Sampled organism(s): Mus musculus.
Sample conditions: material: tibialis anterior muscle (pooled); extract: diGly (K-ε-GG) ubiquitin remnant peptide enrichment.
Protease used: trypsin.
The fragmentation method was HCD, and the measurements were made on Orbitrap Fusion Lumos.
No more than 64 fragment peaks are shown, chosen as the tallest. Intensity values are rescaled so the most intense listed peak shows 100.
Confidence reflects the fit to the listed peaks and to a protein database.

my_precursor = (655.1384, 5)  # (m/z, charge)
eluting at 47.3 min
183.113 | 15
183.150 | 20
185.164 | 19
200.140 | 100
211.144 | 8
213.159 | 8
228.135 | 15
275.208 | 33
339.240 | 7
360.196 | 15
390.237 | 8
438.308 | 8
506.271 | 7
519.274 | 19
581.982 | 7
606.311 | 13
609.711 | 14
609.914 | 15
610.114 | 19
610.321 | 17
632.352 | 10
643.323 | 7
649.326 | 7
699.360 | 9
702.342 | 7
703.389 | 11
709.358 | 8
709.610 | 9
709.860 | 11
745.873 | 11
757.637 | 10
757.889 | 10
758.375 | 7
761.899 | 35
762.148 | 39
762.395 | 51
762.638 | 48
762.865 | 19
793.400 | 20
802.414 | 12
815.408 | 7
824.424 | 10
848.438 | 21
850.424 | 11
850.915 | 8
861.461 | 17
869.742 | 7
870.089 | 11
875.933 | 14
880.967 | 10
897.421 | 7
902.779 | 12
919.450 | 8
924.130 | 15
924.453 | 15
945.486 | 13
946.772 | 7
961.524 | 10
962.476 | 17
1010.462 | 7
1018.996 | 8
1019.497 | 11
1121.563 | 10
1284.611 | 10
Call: NLPIKVYGHNVISHNGMIYC(cam)LGGKTDDKK
Est. probability: 99%
Also possible: none
Mods: carbamidomethylation on C20
Elemental formula: C144H231N41O42S2
Precursor mass error: -2.6 ppm
Species: Mus musculus
Measured neutral mass: 3270.656 Da
Order taken from the database: N1-L2, P3-I4, G8-V11, I12-H14, G22-K24, T25-D26
Identified fragments:
- a2, 200.140
- b2, 228.135
- y2, 275.208
- internal PIK, 339.240
- y3, 390.237
- internal PIKV, 438.308
- b16+++, 581.982
- y5, 606.311
- y12++, 699.360
- y14++, 793.400
- y22+++, 815.408
- y8, 848.438
- y15++, 850.424
- y23+++, 869.742
- y24+++, 902.779
- y25+++, 945.486
- y9, 961.524
- y18++, 1018.996
- y18++ 13C, 1019.497
- y10, 1121.563
- y11, 1284.611